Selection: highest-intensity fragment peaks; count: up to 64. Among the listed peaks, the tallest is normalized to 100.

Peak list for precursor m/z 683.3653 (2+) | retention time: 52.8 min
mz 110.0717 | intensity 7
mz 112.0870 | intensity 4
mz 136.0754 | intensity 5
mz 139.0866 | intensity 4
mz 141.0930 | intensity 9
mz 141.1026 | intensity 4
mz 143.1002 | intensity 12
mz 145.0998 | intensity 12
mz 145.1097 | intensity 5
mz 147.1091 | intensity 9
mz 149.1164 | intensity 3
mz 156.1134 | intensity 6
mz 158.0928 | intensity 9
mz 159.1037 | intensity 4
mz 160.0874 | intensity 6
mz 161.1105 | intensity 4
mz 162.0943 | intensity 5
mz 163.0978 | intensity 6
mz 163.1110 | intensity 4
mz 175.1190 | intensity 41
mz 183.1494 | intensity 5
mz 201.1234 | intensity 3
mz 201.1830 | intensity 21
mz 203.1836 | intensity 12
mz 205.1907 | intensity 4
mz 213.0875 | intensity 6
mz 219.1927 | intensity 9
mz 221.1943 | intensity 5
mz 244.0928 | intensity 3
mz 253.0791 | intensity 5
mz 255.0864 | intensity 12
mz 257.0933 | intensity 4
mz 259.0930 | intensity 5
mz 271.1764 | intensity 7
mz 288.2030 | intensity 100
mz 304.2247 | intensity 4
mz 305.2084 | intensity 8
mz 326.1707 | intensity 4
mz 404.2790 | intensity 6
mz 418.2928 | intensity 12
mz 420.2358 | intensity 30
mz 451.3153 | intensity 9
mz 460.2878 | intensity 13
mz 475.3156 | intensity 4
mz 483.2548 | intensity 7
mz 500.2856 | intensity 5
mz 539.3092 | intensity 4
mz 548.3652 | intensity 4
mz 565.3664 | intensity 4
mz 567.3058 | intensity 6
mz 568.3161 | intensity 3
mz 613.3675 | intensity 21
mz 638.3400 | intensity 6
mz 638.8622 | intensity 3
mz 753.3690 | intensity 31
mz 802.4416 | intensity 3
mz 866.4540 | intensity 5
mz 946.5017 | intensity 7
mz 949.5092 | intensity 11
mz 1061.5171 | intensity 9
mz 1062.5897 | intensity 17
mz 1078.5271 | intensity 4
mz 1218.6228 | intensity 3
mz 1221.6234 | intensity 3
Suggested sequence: [+304.2054]-DFADIPN[+0.9840]LR
Posterior probability: 0.99
Lower-ranked matches: nothing close
Modifications: an iTRAQ 8-plex tag on the N-terminus and deamidation on N7
Error: -6.0 ppm
Intensity explained: 50%
Protein: Mimecan (OGN, P20774)
Neutral mass: 1364.716 Da
Ion assignments:
mz 110.0717 | intensity 7 | ann ?
mz 112.0870 | intensity 4 | ann imm R-NH3
mz 136.0754 | intensity 5 | ann ?
mz 139.0866 | intensity 4 | ann ?
mz 141.0930 | intensity 9 | ann ?
mz 141.1026 | intensity 4 | ann ?
mz 143.1002 | intensity 12 | ann ?
mz 145.0998 | intensity 12 | ann ?
mz 145.1097 | intensity 5 | ann ?
mz 147.1091 | intensity 9 | ann ?
mz 149.1164 | intensity 3 | ann ?
mz 156.1134 | intensity 6 | ann ?
mz 158.0928 | intensity 9 | ann y1-NH3
mz 159.1037 | intensity 4 | ann ?
mz 160.0874 | intensity 6 | ann ?
mz 161.1105 | intensity 4 | ann ?
mz 162.0943 | intensity 5 | ann ?
mz 163.0978 | intensity 6 | ann ?
mz 163.1110 | intensity 4 | ann ?
mz 175.1190 | intensity 41 | ann y1
mz 183.1494 | intensity 5 | ann ?
mz 201.1234 | intensity 3 | ann ?
mz 201.1830 | intensity 21 | ann ?
mz 203.1836 | intensity 12 | ann ?
mz 205.1907 | intensity 4 | ann ?
mz 213.0875 | intensity 6 | ann PN[+0.9840] internal
mz 219.1927 | intensity 9 | ann ?
mz 221.1943 | intensity 5 | ann ?
mz 244.0928 | intensity 3 | ann ?
mz 253.0791 | intensity 5 | ann ?
mz 255.0864 | intensity 12 | ann ?
mz 257.0933 | intensity 4 | ann ?
mz 259.0930 | intensity 5 | ann ?
mz 271.1764 | intensity 7 | ann y2-NH3
mz 288.2030 | intensity 100 | ann y2
mz 304.2247 | intensity 4 | ann ?
mz 305.2084 | intensity 8 | ann ?
mz 326.1707 | intensity 4 | ann DIP internal
mz 404.2790 | intensity 6 | ann ?
mz 418.2928 | intensity 12 | ann ?
mz 420.2358 | intensity 30 | ann b1
mz 451.3153 | intensity 9 | ann ?
mz 460.2878 | intensity 13 | ann ?
mz 475.3156 | intensity 4 | ann ?
mz 483.2548 | intensity 7 | ann y4-NH3
mz 500.2856 | intensity 5 | ann y4
mz 539.3092 | intensity 4 | ann a2
mz 548.3652 | intensity 4 | ann ?
mz 565.3664 | intensity 4 | ann ?
mz 567.3058 | intensity 6 | ann b2
mz 568.3161 | intensity 3 | ann ?
mz 613.3675 | intensity 21 | ann y5
mz 638.3400 | intensity 6 | ann b3
mz 638.8622 | intensity 3 | ann ?
mz 753.3690 | intensity 31 | ann b4
mz 802.4416 | intensity 3 | ann ?
mz 866.4540 | intensity 5 | ann b5
mz 946.5017 | intensity 7 | ann y8
mz 949.5092 | intensity 11 | ann ?
mz 1061.5171 | intensity 9 | ann b7-NH3
mz 1062.5897 | intensity 17 | ann ?
mz 1078.5271 | intensity 4 | ann b7
mz 1218.6228 | intensity 3 | ann ?
mz 1221.6234 | intensity 3 | ann ?

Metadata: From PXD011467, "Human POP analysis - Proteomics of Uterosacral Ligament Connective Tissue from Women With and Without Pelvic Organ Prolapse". Biological source: Homo sapiens. Recorded for this sample: material: uterosacral ligament connective tissue. Proteins were subjected to digestion with trypsin. Spectra were acquired on Q Exactive.